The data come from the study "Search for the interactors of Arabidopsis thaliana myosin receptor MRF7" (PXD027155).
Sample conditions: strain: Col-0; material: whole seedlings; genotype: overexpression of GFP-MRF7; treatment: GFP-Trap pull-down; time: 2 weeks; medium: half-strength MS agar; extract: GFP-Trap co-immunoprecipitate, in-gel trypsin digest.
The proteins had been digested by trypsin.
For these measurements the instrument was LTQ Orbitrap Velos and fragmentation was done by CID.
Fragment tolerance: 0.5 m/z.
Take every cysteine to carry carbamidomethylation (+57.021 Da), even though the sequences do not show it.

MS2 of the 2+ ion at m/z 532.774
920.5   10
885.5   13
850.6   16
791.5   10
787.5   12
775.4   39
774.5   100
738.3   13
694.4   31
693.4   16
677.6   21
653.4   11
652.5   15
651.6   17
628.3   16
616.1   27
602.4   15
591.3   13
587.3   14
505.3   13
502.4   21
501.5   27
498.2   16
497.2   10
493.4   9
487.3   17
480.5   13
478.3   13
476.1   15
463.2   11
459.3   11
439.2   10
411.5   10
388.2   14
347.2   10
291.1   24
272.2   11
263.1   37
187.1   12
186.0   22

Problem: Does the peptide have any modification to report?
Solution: Affirmative: methylation on E2.

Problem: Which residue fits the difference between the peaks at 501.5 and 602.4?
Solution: Delta = 100.9; match: threonine (T) (residue mass 101.0).

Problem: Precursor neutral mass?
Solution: It comes to 1063.533 Da, via (m/z − 1.00728) × 2.

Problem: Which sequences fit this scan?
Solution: FE(me)GDTLVNR, strong

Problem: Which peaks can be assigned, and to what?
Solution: 388.2: y3, 501.5: y4, 602.4: y5, 774.5: y7, 459.3: y8++, 291.1: b2, 463.2: b4, 272.2: y2-NH3, 263.1: a2, 775.4: y7 isotope

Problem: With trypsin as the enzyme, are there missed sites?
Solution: No, none.

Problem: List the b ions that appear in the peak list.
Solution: b2 and b4.

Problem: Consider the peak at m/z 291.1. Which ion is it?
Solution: m/z 291.1 is due to b2, that is, the first 2 residues (FE), charge 1+.